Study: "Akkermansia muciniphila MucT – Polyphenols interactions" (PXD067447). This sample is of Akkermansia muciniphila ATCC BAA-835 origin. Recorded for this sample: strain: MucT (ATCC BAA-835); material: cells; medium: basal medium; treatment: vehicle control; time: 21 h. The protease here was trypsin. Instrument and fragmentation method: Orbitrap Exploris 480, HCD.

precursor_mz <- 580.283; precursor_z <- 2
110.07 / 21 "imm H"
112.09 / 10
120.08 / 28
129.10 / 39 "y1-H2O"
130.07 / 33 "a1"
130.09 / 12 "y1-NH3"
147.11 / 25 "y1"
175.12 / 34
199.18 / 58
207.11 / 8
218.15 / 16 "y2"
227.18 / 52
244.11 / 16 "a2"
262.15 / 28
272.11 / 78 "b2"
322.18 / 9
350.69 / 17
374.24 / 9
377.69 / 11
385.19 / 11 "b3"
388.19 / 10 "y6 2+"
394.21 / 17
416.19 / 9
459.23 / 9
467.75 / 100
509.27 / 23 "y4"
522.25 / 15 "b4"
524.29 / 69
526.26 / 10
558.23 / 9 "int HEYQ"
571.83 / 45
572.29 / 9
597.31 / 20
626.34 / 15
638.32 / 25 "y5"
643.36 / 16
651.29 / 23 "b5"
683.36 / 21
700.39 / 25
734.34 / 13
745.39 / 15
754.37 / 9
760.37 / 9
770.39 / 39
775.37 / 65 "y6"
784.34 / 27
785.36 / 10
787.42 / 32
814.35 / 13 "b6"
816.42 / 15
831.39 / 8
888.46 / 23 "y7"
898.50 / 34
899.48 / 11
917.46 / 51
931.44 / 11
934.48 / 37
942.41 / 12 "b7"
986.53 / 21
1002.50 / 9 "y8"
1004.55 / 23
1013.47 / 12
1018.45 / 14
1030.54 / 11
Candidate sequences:
  (+26.02)-MNIHEYQAK - likely
Neutral mass: 1158.551 Da